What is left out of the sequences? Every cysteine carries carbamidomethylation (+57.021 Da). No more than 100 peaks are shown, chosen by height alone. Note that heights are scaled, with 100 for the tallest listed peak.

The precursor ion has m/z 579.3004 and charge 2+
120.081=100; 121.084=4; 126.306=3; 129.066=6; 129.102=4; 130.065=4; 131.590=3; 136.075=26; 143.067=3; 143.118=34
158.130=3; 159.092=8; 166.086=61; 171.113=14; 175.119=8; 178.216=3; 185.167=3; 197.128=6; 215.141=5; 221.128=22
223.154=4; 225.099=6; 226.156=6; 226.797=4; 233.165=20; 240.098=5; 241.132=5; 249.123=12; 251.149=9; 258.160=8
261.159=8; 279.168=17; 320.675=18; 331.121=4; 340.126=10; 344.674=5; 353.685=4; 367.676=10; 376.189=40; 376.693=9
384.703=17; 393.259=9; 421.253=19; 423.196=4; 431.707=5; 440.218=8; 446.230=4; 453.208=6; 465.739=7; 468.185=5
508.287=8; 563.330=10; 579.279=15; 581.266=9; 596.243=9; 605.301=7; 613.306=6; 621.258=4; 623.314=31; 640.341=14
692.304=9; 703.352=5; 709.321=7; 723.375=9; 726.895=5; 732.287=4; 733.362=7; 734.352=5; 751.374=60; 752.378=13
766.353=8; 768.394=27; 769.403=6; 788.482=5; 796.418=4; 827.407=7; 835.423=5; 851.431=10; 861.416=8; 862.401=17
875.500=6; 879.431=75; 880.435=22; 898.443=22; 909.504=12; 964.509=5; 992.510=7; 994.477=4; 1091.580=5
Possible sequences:
1) GLLHSDQQLF - high, 99%
Modifications: none
Elemental formula: C52H80N14O16
Calculated monoisotopic mass: 1156.5877 Da
Matched intensity: 60%
Bond coverage: 7 of 9
Measured neutral mass: 1156.586 Da
Termini: one end was not made by the enzyme
Order taken from the database: G1-L2, L3-H4
Marked peaks: immonium F (120.08), immonium F isotope (121.08), a2 (143.12), y1 (166.09), b2 (171.11), int LH-CO (223.15), int HS (225.10), int LH (251.15), y2-H2O (261.16), y2 (279.17), int SDQ (331.12), int HSD (340.13), b7-NH3++ (367.68), b7++ (376.19), b7++ isotope (376.69), a4 (393.26), b4 (421.25), b8-NH3++ (431.71), b8++ (440.22), int LHSD (453.21), int HSDQ (468.19), b5 (508.29), b6-H2O (605.30), b6 (623.31), a7 (723.38), b7-H2O (733.36), b7-NH3 (734.35), b7 (751.37), b7 isotope (752.38), a8 (851.43), b8-H2O (861.42), b8-NH3 (862.40), b8 (879.43), b8 isotope (880.44), b9 (992.51)

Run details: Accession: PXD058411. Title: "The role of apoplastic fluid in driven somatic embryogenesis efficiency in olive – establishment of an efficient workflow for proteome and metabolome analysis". Sample species: Olea europaea subsp. europaea. The sample: strain: cultivar Galega vulgar, embryogenic line; material: conditioned culture medium (secretome). Cleavage enzyme: trypsin. What were the spectra measured on? Orbitrap Exploris 240.